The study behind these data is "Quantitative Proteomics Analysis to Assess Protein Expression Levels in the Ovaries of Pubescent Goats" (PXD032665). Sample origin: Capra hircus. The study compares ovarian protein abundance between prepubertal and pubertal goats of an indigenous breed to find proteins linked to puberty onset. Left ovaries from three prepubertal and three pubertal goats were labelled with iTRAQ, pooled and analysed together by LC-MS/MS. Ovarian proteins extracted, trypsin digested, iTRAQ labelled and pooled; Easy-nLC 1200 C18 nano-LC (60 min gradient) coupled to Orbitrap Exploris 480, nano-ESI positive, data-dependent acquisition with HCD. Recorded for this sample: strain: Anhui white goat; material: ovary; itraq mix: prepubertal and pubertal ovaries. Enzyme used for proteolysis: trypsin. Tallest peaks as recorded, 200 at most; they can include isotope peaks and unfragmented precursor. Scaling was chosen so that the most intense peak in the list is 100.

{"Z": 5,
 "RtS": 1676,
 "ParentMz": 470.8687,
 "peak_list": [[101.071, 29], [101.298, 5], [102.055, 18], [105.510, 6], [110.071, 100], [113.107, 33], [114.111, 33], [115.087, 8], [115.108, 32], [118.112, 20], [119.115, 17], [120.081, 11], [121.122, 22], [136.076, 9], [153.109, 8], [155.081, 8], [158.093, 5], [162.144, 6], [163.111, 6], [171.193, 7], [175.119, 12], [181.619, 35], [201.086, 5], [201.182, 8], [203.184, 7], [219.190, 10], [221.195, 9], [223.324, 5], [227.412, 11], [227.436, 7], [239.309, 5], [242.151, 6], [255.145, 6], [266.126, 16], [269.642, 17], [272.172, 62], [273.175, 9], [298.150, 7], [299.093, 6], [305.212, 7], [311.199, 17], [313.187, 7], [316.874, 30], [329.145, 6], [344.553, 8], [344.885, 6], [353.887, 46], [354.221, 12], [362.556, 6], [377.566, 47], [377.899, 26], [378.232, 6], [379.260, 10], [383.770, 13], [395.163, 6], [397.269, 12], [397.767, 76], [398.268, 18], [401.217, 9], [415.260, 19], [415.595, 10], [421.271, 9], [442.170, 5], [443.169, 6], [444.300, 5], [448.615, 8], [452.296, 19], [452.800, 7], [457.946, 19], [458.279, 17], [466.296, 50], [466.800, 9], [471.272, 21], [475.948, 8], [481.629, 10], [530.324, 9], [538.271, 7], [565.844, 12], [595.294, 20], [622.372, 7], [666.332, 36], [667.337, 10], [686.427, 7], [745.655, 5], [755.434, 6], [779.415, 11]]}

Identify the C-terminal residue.
Arginine (R)

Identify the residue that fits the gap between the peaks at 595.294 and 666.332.
That is a gap of 71.038, so it matches alanine (A) (residue mass 71.037).

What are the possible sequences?
(itraq8)-K(itraq8)H(cam)QALQAEIAGHEPR [good]

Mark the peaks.
101.071 -> imm Q, 102.055 -> imm E, 110.071 -> imm H, 113.107 -> reporter, 114.111 -> reporter, 115.108 -> reporter, 118.112 -> reporter, 119.115 -> reporter, 121.122 -> reporter, 158.093 -> y1-NH3, 175.119 -> y1, 201.086 -> internal AE, 242.151 -> internal LQ, 255.145 -> y2-NH3, 266.126 -> internal AGH, 269.642 -> y4++, 272.172 -> y2, 273.175 -> y2 isotope, 298.150 -> y5++, 305.212 -> tag ion, 311.199 -> b2+++, 313.187 -> internal QAL, 329.145 -> internal QAE, 353.887 -> b3+++, 354.221 -> b3+++ isotope, 377.566 -> b4+++, 377.899 -> b4+++ isotope, 378.232 -> b4+++ 2nd isotope, 395.163 -> internal AGHE, 401.217 -> y3, 415.260 -> b5+++, 415.595 -> b5+++ isotope, 457.946 -> b6+++, 458.279 -> b6+++ isotope, 466.296 -> b2++, 466.800 -> b2++ isotope, 481.629 -> b7+++, 530.324 -> b3++, 538.271 -> y4, 565.844 -> b4++, 595.294 -> y5, 666.332 -> y6, 667.337 -> y6 isotope, 686.427 -> b6++, 779.415 -> y7

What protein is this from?
Spectrin alpha chain, non-erythrocytic 1 (A0A8C2SGB4), residues 825 to 839 (shared; other genes: 4).

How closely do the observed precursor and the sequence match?
Taking 470.8698 as the calculated m/z, the error equals -2.4 ppm.

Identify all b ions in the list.
b2, b3, b4, b5, b6 and b7.

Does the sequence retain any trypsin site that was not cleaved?
1 skipped, after K1.